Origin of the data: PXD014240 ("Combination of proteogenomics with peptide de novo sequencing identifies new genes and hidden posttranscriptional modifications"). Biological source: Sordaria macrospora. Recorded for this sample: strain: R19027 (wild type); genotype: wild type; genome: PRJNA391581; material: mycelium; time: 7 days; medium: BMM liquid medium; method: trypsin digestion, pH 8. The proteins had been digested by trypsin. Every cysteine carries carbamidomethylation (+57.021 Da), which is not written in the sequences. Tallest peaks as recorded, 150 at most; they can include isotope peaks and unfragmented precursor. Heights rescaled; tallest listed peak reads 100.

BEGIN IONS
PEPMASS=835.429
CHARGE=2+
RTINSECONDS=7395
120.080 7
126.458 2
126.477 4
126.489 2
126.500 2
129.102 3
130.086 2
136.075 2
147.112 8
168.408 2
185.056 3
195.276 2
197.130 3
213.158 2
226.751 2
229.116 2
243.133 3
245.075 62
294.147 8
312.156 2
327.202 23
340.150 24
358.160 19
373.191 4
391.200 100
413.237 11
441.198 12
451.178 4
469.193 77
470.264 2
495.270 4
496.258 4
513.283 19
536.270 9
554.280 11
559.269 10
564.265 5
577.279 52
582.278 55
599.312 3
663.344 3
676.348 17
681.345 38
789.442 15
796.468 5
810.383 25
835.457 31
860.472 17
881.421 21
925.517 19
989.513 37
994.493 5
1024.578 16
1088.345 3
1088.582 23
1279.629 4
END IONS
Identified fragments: 147.112: y_1 +K | 294.147: y_2 +M(ox) | 391.200: y_3 +P | 577.279: y_4 +W | 676.348: y_5 +V | 789.442: y_6 +I | 860.472: y_7 +A | 989.513: y_8 +E | 1088.582: y_9 +V | 340.150: b_3 +(pyro)-QID | 469.193: b_4 +E | 582.278: b_5 +L | 681.345: b_6 +V | 810.383: b_7 +E | 881.421: b_8 +A | 994.493: b_9 +I | 129.102: y_1-H2O | 130.086: y_1-NH3 | 327.202: y_3-CH4SO | 373.191: y_3-H2O | 513.283: y_4-CH4SO | 559.269: y_4-H2O | 796.468: y_7-CH4SO | 925.517: y_8-CH4SO | 1024.578: y_9-CH4SO | 451.178: b_4-H2O | 564.265: b_5-H2O | 663.344: b_6-H2O | 197.130: a_2 | 312.156: a_3 | 441.198: a_4 | 554.280: a_5 | 213.158: internal-LV | 229.116: internal-ID | 243.133: internal-EL | 245.075: internal-DE | 358.160: internal-IDE | 413.237: internal-LVEA
Candidate sequences:
1) (pyro)-QIDELVEAIVWPM(ox)K [99%]
Monoisotopic mass: 1668.8433 Da
Intensity explained: 90%
Bond coverage: 11 of 13
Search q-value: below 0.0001
From protein: 26S proteasome regulatory subunit 6A (SMACR_07333, A0A8S8ZH55)
Location: 215-228
Species: Sordaria macrospora
Precursor neutral mass: 1668.843 Da
Order taken from the database: Q1-D3